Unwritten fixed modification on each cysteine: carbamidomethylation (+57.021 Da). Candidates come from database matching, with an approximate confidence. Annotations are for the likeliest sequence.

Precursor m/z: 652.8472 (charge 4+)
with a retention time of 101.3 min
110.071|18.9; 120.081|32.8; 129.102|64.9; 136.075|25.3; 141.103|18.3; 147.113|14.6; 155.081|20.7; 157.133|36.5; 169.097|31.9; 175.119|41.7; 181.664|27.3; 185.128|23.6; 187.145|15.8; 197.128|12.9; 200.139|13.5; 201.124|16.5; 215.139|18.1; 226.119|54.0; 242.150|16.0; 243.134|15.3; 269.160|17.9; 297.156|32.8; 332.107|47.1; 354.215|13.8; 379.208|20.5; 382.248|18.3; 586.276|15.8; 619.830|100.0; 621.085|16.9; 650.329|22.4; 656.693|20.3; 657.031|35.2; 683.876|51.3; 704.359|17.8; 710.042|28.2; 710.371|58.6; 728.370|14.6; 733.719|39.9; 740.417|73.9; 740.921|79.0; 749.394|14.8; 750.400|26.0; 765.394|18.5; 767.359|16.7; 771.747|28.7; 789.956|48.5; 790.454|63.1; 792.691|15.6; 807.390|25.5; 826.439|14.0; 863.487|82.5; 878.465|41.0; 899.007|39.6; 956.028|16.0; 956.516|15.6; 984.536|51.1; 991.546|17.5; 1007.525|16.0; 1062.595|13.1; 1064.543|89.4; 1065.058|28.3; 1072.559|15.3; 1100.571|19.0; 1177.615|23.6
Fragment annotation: y11^2 619.830 | y19^2 1064.543 | y15^2 863.487 | y13^2+i 740.921 | y13^2 740.417 | y14^2+i 790.454 | y19^3+i 710.371 | b3 226.119 | y12^2 683.876 | y18^2 984.536 | y14^2 789.956 | y1 175.119 | y20^3 733.719 | y16^2 899.007 | internal AL-CO 157.133 | y18^3+i 657.031 | b4 297.156 | imm F 120.081 | internal PA 169.097 | y19^3 710.042 | internal AL 185.128 | internal GP 155.081 | y18^3 656.693 | internal PA-CO 141.103 | a4 269.160 | y17^2 956.028 | y3-NH3 354.215 | internal VP 197.128
Suggested sequence: AGPALACGNAFVLKPSERDPSVPVR, probability 0.99
Theoretical neutral mass: 2607.3591 Da; Mass error: +0.2 ppm; Share of listed intensity explained: 61%; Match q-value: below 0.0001; Protein: methylmalonate-semialdehyde dehydrogenase (CoA acylating) (mmsA, O53816); Species: Mycobacterium tuberculosis; Measured neutral mass: 2607.360 Da; Stretches of unproven order: A1-P3, P15-V24

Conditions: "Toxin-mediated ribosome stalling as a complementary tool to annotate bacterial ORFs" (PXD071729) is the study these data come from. Species: Mycobacterium tuberculosis H37Rv. The proteins had been digested by trypsin. Instrument: Orbitrap Eclipse.